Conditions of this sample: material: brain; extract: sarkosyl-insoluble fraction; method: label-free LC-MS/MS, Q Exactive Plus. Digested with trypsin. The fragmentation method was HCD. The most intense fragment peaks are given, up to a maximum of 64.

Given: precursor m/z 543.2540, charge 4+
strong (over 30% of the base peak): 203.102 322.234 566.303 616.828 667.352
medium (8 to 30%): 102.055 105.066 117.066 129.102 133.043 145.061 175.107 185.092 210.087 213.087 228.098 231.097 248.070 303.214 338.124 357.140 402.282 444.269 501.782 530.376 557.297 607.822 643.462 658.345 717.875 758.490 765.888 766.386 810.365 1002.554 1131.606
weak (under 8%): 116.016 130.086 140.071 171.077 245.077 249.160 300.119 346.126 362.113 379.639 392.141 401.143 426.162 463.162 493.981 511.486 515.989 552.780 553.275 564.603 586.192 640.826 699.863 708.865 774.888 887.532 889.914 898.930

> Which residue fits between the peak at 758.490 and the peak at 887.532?
Between the peaks lies a gap of 129.042, matching glutamate (E), for which the residue mass is 129.043.

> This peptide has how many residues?
It has 19 residues.

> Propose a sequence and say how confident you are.
  GSTESC(cam)NTTTEDEDLKVRK: 99%

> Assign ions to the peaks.
102.055 -> immonium E, 117.066 -> a2, 129.102 -> y1-H2O, 130.086 -> y1-NH3, 133.043 -> immonium C(cam), 145.061 -> b2, 175.107 -> internal-TT-CO, 185.092 -> internal-TT-H2O, 203.102 -> internal-TT, 213.087 -> internal-TE-H2O, 228.098 -> b3-H2O, 231.097 -> internal-TE, 245.077 -> internal-ED, 248.070 -> internal-SC(cam), 303.214 -> y2, 322.234 -> y5(2+), 346.126 -> internal-TED, 357.140 -> b4-H2O, 362.113 -> internal-SC(cam)N, 402.282 -> y3, 444.269 -> y7(2+), 463.162 -> internal-SC(cam)NT, 501.782 -> y8(2+), 530.376 -> y4, 557.297 -> y9-H2O(2+), 566.303 -> y9(2+), 607.822 -> y10-H2O(2+), 616.828 -> y10(2+), 643.462 -> y5, 658.345 -> y11-H2O(2+), 667.352 -> y11(2+), 708.865 -> y12-H2O(2+), 717.875 -> y12(2+), 758.490 -> y6, 765.888 -> y13-H2O(2+), 766.386 -> y13-NH3(2+), 887.532 -> y7, 889.914 -> y15-NH3(2+), 1002.554 -> y8, 1131.606 -> y9

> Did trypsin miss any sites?
It contains 2, located after K16 and R18.